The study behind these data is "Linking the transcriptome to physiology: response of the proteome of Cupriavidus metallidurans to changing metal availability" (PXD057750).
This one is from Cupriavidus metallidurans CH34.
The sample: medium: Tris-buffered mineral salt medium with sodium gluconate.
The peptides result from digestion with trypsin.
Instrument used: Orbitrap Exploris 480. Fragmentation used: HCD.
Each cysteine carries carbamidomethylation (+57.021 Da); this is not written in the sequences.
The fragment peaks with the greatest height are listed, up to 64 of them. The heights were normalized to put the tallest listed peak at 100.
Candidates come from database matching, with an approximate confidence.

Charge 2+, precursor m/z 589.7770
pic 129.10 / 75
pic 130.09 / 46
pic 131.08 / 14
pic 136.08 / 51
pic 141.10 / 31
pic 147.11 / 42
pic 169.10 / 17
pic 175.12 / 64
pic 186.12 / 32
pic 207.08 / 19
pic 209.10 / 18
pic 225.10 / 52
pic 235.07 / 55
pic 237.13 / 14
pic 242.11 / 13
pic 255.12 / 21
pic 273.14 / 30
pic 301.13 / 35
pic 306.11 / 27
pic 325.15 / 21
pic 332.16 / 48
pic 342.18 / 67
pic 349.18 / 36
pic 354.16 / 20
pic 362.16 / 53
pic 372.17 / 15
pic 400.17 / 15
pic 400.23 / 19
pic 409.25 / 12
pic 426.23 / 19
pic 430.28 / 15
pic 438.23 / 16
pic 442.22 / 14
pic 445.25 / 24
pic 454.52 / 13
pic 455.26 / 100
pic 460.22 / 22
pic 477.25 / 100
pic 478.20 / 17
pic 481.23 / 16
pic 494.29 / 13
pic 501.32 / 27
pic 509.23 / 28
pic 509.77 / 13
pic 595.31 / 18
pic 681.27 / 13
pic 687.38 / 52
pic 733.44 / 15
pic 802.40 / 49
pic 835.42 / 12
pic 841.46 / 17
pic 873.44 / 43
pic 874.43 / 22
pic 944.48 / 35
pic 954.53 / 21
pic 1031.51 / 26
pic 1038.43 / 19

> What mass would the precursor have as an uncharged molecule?
First m/z − 1.00728, then × 2: 1177.539 Da.

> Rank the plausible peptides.
- M(ox)SAADGEAALAR (0.99)

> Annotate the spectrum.
y(1) (175.12), b(2) (235.07), y(7) (687.38), y(8) (802.40), y(9) (873.44), y(10) (944.48), y(5) (501.32), b(3) (306.11), y(11) (1031.51), a(2) (207.08), y(4) (430.28), b(3)-CH4SO (242.11)